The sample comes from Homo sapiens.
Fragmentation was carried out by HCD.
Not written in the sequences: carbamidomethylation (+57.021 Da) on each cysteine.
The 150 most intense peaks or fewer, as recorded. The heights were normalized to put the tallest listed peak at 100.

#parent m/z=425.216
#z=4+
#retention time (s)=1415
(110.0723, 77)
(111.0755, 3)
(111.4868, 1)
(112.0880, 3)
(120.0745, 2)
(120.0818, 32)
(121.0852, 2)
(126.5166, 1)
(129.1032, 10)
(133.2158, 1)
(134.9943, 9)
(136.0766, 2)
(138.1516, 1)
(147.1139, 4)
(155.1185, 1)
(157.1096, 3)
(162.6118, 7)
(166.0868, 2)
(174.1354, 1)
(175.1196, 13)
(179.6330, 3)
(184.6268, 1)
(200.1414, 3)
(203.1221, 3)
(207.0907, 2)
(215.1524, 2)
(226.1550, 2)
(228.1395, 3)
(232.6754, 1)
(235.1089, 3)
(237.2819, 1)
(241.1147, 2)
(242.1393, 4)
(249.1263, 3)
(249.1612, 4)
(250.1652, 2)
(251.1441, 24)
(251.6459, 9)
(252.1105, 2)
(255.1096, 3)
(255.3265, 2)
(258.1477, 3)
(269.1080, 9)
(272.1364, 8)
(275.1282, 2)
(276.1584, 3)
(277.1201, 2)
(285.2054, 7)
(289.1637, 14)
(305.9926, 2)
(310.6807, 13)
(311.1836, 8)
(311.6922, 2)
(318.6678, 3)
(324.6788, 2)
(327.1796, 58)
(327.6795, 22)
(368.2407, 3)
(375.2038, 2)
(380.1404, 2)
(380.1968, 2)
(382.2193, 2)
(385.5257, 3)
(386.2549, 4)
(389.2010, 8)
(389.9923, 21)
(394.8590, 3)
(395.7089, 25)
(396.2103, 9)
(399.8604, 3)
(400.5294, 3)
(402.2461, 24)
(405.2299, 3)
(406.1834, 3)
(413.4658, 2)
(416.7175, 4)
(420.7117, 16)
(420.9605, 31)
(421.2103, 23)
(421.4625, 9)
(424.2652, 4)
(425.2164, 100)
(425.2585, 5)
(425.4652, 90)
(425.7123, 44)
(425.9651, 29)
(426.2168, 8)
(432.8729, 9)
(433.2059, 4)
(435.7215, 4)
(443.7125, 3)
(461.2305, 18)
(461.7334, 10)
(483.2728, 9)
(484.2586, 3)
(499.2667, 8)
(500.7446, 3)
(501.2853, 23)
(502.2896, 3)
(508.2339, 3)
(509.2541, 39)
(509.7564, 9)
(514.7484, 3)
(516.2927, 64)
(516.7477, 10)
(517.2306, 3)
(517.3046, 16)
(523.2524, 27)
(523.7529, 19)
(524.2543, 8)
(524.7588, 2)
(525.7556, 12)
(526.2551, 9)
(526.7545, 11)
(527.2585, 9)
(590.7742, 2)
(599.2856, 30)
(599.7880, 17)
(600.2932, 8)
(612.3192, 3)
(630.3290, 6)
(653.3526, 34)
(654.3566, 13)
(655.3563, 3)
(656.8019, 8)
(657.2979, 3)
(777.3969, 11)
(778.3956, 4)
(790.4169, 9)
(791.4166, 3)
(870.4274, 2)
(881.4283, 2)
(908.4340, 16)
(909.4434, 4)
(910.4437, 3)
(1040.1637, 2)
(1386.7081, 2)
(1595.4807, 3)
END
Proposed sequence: RKTDFEMHHNINR (0.99)
Modified residues: none | Calculated monoisotopic mass: 1696.8216 Da | Cleavages seen: 11 of 12 | Source protein: Dedicator of cytokinesis protein 10 (DOCK10, Q96BY6) | Protein's organism: Homo sapiens | Observed mass: 1696.835 Da | Order taken from the database: R1-K2
Fragment assignments:
m/z 425.22: precursor 4+
m/z 425.47: precursor 4+ iso1
m/z 110.07: imm(H)
m/z 516.29: y4
m/z 327.18: y5 2+
m/z 425.71: precursor 4+ iso2
m/z 653.35: y5
m/z 120.08: imm(F)
m/z 420.96: precursor-NH3 4+
m/z 599.29: y9 2+
m/z 425.97: precursor 4+ iso3
m/z 523.25: b8 2+
m/z 395.71: y6 2+
m/z 251.14: b4 2+
m/z 402.25: y3
m/z 421.21: precursor-NH3 4+ iso1
m/z 501.29: b4
m/z 327.68: y5 2+ iso1
m/z 523.75: b8 2+ iso1
m/z 461.23: y7 2+
m/z 599.79: y9 2+ iso1
m/z 420.71: precursor-H2O 4+
m/z 908.43: b7
m/z 289.16: y2
m/z 654.36: y5 iso1
m/z 175.12: y1
m/z 525.76: y8 2+
m/z 526.75: y8 2+ iso2
m/z 777.40: b6
m/z 516.75: y8-H2O 2+
m/z 461.73: y7 2+ iso1
m/z 483.27: b4-H2O
m/z 527.26: y8 2+ iso3
m/z 251.65: b4 2+ iso1
m/z 790.42: y6
m/z 526.26: y8 2+ iso1
m/z 421.46: precursor-NH3 4+ iso2
m/z 269.11: internal MH
m/z 396.21: y6 2+ iso1
m/z 432.87: b10 3+
m/z 656.80: y10 2+
m/z 499.27: y4-NH3
m/z 389.20: b6 2+
m/z 524.25: b8 2+ iso2
m/z 600.29: y9 2+ iso2
m/z 272.14: y2-NH3
m/z 285.21: b2
m/z 433.21: b10 3+ iso1
m/z 242.14: b4-H2O 2+
m/z 386.25: b3
m/z 909.44: b7 iso1
m/z 778.40: b6 iso1
m/z 399.86: y9 3+
m/z 484.26: b4-NH3
m/z 157.11: y1-H2O
m/z 111.08: imm(H) iso1
m/z 394.86: b9 3+
m/z 112.09: imm(R-NH3)
m/z 368.24: b3-H2O
m/z 910.44: b7 iso2
m/z 249.13: internal FE-CO
m/z 791.42: y6 iso1
m/z 318.67: y5-NH3 2+
m/z 655.36: y5 iso2
m/z 657.30: y10 2+ iso1
m/z 502.29: b4 iso1
m/z 590.77: y9-NH3 2+
m/z 524.76: b8 2+ iso3
m/z 275.13: internal HH
m/z 121.09: imm(F) iso1
m/z 324.68: b5 2+
m/z 380.20: b6-H2O 2+
m/z 277.12: internal FE
m/z 252.11: internal HN
m/z 241.11: internal MH-CO
m/z 184.63: b3-H2O 2+